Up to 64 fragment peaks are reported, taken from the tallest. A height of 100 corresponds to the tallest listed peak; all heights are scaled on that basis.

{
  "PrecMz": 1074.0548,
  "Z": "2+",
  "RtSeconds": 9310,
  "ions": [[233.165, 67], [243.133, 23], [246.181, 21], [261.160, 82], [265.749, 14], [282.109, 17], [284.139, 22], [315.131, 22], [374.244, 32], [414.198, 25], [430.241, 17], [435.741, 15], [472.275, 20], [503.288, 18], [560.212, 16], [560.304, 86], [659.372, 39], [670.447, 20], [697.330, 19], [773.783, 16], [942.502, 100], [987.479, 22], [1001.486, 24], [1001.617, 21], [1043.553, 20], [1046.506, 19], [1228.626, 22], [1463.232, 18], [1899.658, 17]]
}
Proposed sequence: LFIESTLDNATPWVGQEVK
Confidence: 99%
Error: +0.2 ppm
Source protein: Protein BatD (CT0078, Q8KG90)
Protein's organism: Chlorobaculum tepidum
Observed mass: 2146.095 Da
Order taken from the database: L1-F2, S5-D8, N9-A10, P12-W13, G15-E17, V18-K19
Ions assigned: {"a2": 233.165, "int(IE)": 243.133, "y2": 246.181, "b2": 261.160, "int(PW)": 284.139, "int(GQE)": 315.131, "b3": 374.244, "int(LDNA)": 414.198, "b4": 503.288, "y5": 560.304, "y6": 659.372, "int(PWVGQE)": 697.330, "y8": 942.502, "y9": 1043.553, "y11": 1228.626}

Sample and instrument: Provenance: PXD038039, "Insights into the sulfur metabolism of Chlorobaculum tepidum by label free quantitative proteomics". The sample is from Chlorobaculum tepidum TLS. The protease used was trypsin. The fragments were produced by HCD.